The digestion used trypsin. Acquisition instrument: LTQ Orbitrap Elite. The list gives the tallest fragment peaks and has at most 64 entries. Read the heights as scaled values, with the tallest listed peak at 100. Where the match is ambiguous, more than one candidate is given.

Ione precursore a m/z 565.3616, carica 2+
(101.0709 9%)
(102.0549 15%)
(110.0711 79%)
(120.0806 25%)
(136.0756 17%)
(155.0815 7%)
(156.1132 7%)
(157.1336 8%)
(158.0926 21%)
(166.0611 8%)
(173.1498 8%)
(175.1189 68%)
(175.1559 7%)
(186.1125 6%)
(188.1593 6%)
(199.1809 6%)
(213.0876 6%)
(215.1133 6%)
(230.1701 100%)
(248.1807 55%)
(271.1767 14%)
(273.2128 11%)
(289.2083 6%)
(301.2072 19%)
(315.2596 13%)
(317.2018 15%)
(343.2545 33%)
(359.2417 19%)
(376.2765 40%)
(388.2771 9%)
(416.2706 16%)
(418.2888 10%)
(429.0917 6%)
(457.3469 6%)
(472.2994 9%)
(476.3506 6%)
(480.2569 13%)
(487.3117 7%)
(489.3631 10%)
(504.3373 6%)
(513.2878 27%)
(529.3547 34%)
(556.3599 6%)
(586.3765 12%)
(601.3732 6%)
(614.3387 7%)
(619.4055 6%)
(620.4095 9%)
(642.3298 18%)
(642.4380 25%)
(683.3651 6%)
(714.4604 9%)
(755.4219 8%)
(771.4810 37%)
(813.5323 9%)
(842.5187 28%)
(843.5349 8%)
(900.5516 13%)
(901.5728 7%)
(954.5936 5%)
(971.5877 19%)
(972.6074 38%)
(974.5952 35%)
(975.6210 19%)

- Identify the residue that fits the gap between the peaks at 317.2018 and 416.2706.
  The gap comes to 99.0688. The residue that fits is valine (V), residue mass 99.0684.

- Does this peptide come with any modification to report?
  Yes. Mods: a TMT 6/10/11-plex tag on the N-terminus.

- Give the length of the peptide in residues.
  It has 8 residues.

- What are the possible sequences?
  [TMT6plex]-SVLLEAIR
ID confidence: 99%

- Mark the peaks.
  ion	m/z
imm(E)	102.0549
y1-NH3	158.0926
y1	175.1189
intact tag	230.1701
y2-NH3	271.1767
a1	289.2083
b1	317.2018
y3	359.2417
a2	388.2771
b2	416.2706
b3	529.3547
parent-H2O++	556.3599
b4	642.4380
b5	771.4810
b6	842.5187

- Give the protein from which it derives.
  Actin-binding protein WASF1 (Wasf1, Q5BJU7), residues 499 to 506.